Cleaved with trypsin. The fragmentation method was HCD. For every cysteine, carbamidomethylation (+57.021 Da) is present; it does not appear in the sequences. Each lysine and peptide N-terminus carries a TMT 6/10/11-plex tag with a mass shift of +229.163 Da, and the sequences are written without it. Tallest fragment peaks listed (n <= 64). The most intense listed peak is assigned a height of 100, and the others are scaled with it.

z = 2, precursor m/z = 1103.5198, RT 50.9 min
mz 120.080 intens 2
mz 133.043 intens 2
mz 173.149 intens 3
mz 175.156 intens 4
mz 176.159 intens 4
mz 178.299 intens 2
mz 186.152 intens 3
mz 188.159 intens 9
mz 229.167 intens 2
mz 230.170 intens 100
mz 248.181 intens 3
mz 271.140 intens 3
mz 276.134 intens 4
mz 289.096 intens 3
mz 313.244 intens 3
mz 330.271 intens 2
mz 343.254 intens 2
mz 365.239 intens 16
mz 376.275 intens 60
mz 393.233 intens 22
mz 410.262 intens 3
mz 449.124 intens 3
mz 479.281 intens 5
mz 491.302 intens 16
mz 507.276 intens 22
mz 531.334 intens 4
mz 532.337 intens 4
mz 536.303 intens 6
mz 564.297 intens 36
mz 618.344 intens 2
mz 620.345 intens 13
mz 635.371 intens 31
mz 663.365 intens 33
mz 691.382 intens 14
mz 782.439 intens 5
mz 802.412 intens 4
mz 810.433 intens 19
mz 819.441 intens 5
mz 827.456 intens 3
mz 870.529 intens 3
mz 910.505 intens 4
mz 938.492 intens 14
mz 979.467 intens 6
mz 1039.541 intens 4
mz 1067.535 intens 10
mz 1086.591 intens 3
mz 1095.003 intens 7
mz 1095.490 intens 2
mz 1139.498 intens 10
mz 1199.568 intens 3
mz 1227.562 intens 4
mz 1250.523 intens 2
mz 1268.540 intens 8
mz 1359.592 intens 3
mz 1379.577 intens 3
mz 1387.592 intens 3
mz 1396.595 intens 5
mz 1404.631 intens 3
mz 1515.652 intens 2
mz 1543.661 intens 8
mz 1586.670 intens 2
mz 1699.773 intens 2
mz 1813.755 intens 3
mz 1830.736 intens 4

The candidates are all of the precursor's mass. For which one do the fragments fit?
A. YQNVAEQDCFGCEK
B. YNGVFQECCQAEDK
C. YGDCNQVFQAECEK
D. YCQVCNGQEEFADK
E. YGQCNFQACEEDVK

B. Counting the matched b and y ions gives 3 for A, 21 for B, 3 for C, 4 for D and 3 for E.

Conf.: very high, 99%
Explained peaks: [(376.275, "y(1)+"), (491.302, "y(2)+"), (620.345, "y(3)+"), (691.382, "y(4)+"), (819.441, "y(5)+"), (979.467, "y(6)+"), (1139.498, "y(7)+"), (1268.540, "y(8)+"), (1396.595, "y(9)+"), (1543.661, "y(10)+"), (1699.773, "y(12)+"), (393.233, "b(1)+"), (507.276, "b(2)+"), (564.297, "b(3)+"), (663.365, "b(4)+"), (810.433, "b(5)+"), (938.492, "b(6)+"), (1067.535, "b(7)+"), (1227.562, "b(8)+"), (1387.592, "b(9)+"), (1515.652, "b(10)+"), (802.412, "y(5)-NH3+"), (1250.523, "y(8)-H2O+"), (1379.577, "y(9)-NH3+"), (365.239, "a(1)+"), (479.281, "a(2)+"), (536.303, "a(3)+"), (635.371, "a(4)+"), (782.439, "a(5)+"), (1039.541, "a(7)+"), (1199.568, "a(8)+"), (1359.592, "a(9)+"), (1095.003, "precursor-NH3++"), (271.140, "NGV internal"), (276.134, "FQ internal"), (289.096, "CQ internal"), (449.124, "CCQ internal"), (120.080, "F immonium"), (133.043, "C(cam) immonium"), (230.170, "whole tag")]